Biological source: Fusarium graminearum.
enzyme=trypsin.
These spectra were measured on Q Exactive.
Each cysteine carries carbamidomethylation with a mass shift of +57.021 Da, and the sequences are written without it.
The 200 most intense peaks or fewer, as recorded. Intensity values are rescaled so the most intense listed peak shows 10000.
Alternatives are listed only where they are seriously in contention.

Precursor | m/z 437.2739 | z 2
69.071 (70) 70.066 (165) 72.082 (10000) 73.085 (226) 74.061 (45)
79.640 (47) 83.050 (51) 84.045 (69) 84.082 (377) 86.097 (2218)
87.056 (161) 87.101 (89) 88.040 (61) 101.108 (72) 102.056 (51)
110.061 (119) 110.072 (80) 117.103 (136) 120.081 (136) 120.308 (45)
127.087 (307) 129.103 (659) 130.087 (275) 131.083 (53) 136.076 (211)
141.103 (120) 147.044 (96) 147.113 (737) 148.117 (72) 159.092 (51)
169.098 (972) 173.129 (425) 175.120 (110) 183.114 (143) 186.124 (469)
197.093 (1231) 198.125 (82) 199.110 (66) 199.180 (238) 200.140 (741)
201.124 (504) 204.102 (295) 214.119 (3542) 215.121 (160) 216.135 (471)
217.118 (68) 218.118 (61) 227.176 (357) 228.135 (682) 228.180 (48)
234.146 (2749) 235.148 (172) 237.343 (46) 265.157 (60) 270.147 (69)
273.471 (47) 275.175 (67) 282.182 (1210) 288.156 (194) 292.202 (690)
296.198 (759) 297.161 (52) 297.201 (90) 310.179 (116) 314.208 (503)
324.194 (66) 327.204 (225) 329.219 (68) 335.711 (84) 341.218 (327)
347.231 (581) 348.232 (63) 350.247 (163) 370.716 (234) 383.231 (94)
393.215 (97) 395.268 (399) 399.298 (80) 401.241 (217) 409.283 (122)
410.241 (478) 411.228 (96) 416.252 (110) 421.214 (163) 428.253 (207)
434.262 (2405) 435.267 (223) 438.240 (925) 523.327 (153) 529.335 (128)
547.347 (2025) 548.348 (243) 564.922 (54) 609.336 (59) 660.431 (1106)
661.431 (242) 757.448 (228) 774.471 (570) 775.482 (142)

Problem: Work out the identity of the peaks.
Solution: 147.113: y1; 234.146: y2; 347.231: y3; 434.262: y4; 547.347: y5; 660.431: y6; 774.471: y7; 214.119: b2; 327.204: b3; 129.103: y1-H2O; 130.087: y1-NH3; 216.135: y2-H2O; 217.118: y2-NH3; 329.219: y3-H2O; 416.252: y4-H2O; 529.335: y5-H2O; 757.448: y7-NH3; 197.093: b2-NH3; 310.179: b3-NH3; 186.124: a2; 173.129: internal-LS-CO; 183.114: internal-LS-H2O; 199.180: internal-IL-CO; 200.140: internal-NI-CO; 201.124: internal-LS; 227.176: internal-IL; 228.135: internal-NI; 270.147: internal-SIS-H2O; 288.156: internal-SIS; 296.198: internal-ILS-H2O; 314.208: internal-ILS; 341.218: internal-NIL; 401.241: internal-LSIS; 428.253: internal-NILS; 72.082: V immonium; 84.082: K-NH3 immonium; 86.097: L/I immonium; 87.056: N immonium; 101.108: K immonium; 73.085: V immonium isotope; 87.101: L/I immonium isotope; 148.117: y1 isotope; 215.121: b2 isotope; 228.180: internal-IL isotope; 235.148: y2 isotope; 297.201: internal-ILS-H2O isotope; 348.232: y3 isotope; 435.267: y4 isotope; 548.348: y5 isotope; 661.431: y6 isotope

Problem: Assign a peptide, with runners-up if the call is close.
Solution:
  VNILSISK - almost certain

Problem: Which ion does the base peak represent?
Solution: The peak at m/z 72.082 is V immonium: the immonium ion of valine.